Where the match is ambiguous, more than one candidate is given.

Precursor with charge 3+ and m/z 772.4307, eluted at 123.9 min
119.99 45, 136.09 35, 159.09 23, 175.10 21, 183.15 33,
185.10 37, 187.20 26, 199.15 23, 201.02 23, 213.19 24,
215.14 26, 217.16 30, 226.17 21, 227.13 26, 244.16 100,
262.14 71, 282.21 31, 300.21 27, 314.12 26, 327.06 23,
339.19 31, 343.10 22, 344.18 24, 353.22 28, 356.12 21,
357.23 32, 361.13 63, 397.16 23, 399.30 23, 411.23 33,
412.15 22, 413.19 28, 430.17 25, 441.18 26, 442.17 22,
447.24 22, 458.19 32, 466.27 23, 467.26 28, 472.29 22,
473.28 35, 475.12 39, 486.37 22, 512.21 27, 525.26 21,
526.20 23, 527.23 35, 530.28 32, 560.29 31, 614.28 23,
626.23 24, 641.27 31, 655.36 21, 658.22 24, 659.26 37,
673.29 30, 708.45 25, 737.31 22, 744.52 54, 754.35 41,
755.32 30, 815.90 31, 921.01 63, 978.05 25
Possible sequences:
  M(+15.99)NVNPLAALSGFVAK(+57.02)ASTILPK | unlikely, 30%
Observed mass: 2314.270 Da
What each peak is: 244.16: y2+ | 262.14: b2+ | 921.01: y18++ | 361.13: b3+ | 475.12: b4+ | 458.19: b4-NH3+ or y8++ | 357.23: y3+ | 339.19: y3-H2O+ | 815.90: y16++ | 227.13: y2-NH3+ | 978.05: y19++ | 343.10: b3-H2O+ | 226.17: y2-H2O+

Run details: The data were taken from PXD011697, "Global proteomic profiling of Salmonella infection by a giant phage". Species of origin: Salmonella phage SPN3US. Experimental condition: material: cells; medium: M9CA medium with glucose. The protein sample was treated with trypsin for digestion. The instrument used was Orbitrap Fusion Lumos. The fragment scans are low resolution (about ±0.5 m/z).